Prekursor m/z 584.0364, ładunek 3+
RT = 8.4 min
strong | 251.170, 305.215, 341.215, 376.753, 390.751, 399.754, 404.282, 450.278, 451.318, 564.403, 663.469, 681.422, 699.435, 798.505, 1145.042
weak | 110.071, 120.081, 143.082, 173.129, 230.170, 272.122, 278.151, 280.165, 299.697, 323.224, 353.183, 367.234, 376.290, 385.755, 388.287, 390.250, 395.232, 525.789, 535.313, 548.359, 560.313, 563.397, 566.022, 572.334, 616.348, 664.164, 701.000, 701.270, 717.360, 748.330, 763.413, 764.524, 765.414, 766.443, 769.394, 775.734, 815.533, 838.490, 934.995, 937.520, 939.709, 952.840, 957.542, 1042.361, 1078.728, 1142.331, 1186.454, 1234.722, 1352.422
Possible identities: {"(tmtpro)-VPPTVTSTVLK(tmtpro)": 0.99}
Chemical formula: C68[13C]14H142N14[15N]4O22 | Theoretical neutral mass: 1749.0897 Da | Bond coverage: 7 of 10 | Protein match: Collagen alpha-1(XII) chain (COL12A1, Q99715) | Position in protein: 1043-1053 | Species: Homo sapiens | Order not shown by the fragments: P2-T4, T6-S7
Peak identities: intact tag at 305.215; a1 at 376.290; b1 at 404.282; y1 at 451.318; y2 at 564.403; y3 at 663.469; b4-H2O at 681.422; b4 at 699.435; y4 at 764.524; b5 at 798.505

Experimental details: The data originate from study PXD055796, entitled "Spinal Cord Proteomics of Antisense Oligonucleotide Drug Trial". The sample originates from Homo sapiens. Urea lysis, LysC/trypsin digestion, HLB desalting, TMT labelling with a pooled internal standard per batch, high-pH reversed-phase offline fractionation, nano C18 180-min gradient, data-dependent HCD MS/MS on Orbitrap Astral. Digested with trypsin. Spectra from Orbitrap Astral, fragmentation method HCD.